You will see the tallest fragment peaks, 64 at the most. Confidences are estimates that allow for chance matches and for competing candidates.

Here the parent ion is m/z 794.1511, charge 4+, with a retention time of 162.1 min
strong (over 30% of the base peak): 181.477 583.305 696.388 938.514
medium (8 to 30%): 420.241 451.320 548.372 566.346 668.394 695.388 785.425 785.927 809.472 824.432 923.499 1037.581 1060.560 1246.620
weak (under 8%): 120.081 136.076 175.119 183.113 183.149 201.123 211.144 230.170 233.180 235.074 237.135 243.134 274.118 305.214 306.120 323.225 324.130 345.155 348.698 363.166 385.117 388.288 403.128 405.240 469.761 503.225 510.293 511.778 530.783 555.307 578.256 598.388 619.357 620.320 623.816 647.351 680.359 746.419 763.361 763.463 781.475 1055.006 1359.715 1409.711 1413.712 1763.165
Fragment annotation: b(3) 696.388, b(5) 938.514, b(2) 583.305, b(4) 809.472, y(1) 451.320, b(1) 420.241, y(4) 824.432, y(8) 1246.620, y(11)^2+ 13C 785.927, y(3) 695.388, a(3) 668.394, y(5) 923.499, y(11)^2+ 785.425, y(6) 1060.560, b(6) 1037.581, y(2) 566.346, cleaved tag 305.214, GEH internal 324.130, IE internal 243.134, PL internal 211.144, PL-28 internal 183.149, y(6)^2+ 530.783, y(8)^2+ 623.816, imm(Y) 136.076, HV internal 237.135, y(9) 1359.715, a(4) 781.475, a(2) 555.307, y(9)^2+ 680.359, GEH-18 internal 306.120, PLIGEH internal 647.351, PLIGE internal 510.293, b(10)-64 1409.711
Top candidate: [TMTpro]-DYIIEVM[Oxidation]DSSMPLIGEHVEEDK[TMTpro] - weak, 50%; else [TMTpro]-DYIIEVMDSSM[Oxidation]PLIGEHVEEDK[TMTpro] - weak, 45%
Same sequence; the site is what is uncertain.
Species: Mus musculus
Observed mass: 3172.575 Da

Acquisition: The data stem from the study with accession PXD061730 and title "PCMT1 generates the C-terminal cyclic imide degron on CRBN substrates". Species listed for the study: Homo sapiens and Mus musculus. Experimental condition: run type: fraction series; material: hippocampus; tmt channels: wild type and Crbn knockout mice (4 each); fraction: 4. enzyme=trypsin. Mass spectrometer: Orbitrap Eclipse. Fragmentation method: HCD.